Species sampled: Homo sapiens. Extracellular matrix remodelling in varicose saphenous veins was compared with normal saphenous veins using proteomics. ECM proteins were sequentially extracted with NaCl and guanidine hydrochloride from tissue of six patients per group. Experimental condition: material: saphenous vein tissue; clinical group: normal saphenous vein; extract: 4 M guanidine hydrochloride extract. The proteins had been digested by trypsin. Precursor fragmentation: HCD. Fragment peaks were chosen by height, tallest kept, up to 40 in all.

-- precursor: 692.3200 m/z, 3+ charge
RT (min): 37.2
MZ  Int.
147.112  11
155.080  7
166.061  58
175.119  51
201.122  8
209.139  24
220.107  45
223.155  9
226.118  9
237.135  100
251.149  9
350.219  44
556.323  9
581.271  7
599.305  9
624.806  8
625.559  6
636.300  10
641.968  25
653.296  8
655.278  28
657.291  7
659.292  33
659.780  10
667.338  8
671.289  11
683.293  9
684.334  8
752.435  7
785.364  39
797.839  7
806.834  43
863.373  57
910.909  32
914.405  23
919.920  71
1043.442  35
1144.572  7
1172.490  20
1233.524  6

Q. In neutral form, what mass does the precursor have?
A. (m/z − 1.00728) × 3 = 2073.938 Da.

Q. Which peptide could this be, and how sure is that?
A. VHLLSTDHEEEGEHTWR 0.90

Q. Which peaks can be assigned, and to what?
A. 175.12: y1, 201.12: internal LS, 209.14: a2, 223.16: internal HL-CO, 237.14: b2, 251.15: internal HL, 350.22: b3, 581.27: b10 2+, 599.31: y4, 655.28: y10 2+, 785.36: y6, 797.84: y13-H2O 2+, 806.83: y13 2+, 863.37: y14 2+, 910.91: y15-H2O 2+, 914.41: y7, 919.92: y15 2+, 1043.44: y8, 1172.49: y9

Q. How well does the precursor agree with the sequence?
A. The deviation from the calculated m/z of 692.3241 is -5.9 ppm.

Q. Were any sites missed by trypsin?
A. No site was missed.